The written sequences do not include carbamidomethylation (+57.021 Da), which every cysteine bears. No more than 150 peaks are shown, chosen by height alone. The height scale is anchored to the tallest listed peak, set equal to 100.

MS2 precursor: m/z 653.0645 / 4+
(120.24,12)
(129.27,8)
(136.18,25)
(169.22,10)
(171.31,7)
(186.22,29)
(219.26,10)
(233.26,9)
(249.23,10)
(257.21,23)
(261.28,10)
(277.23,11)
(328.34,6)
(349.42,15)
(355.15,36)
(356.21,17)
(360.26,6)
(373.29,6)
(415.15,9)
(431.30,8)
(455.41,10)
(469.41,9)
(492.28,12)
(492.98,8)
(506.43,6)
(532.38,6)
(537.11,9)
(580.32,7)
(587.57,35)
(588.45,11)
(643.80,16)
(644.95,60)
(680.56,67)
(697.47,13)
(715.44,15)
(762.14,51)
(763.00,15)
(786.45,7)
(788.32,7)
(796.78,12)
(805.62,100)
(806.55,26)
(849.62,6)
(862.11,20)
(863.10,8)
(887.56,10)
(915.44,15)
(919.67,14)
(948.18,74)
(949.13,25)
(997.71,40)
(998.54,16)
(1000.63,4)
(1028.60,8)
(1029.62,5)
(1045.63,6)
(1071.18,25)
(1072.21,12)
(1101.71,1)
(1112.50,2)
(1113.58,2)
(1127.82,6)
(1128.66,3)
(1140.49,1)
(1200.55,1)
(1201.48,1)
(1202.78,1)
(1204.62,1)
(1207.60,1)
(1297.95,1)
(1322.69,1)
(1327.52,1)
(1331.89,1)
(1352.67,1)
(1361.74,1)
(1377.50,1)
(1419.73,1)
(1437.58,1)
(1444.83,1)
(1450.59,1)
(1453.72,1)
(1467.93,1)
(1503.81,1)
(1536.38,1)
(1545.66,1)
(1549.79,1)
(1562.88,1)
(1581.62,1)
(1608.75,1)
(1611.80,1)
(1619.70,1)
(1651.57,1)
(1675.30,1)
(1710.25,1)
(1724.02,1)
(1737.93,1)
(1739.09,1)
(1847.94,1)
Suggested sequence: GQAVLFVGDISYADTYPDHDNRR (confidence 99%)
Elemental formula: C114H169N33O38; Calculated monoisotopic mass: 2608.2306 Da; Mass error: -0.7 ppm; Explained intensity: 64%; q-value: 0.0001; Measured neutral mass: 2608.229 Da; Order taken from the database: G1-Q2, P17-D18, H19-R23
Marked peaks:
- 805.62: y13^2
- 948.18: y16^2
- 680.56: y11^2
- 644.95: y10^2
- 762.14: y12^2
- 997.71: y17^2
- 587.57: y9^2
- 186.22: b2
- 136.18: imm. Y
- 1071.18: y18^2
- 257.21: b3
- 862.11: y14^2
- 349.42: y5^2
- 715.44: b7
- 919.67: y15^2
- 697.47: y5
- 120.24: imm. F
- 169.22: b2-NH3
- 455.41: y7^2
- 887.56: b9
- 537.11: y8^2
- 469.41: b5
- 129.27: b3^2
- 328.34: a4
- 1127.82: y19^2
- 1000.63: b10

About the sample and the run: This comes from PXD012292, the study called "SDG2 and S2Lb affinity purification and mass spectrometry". In terms of species, the sample is from Arabidopsis thaliana. The proteins had been digested by trypsin. MS/MS acquired on Orbitrap Fusion. Fragments were measured at unit resolution, so match them within 0.5 m/z.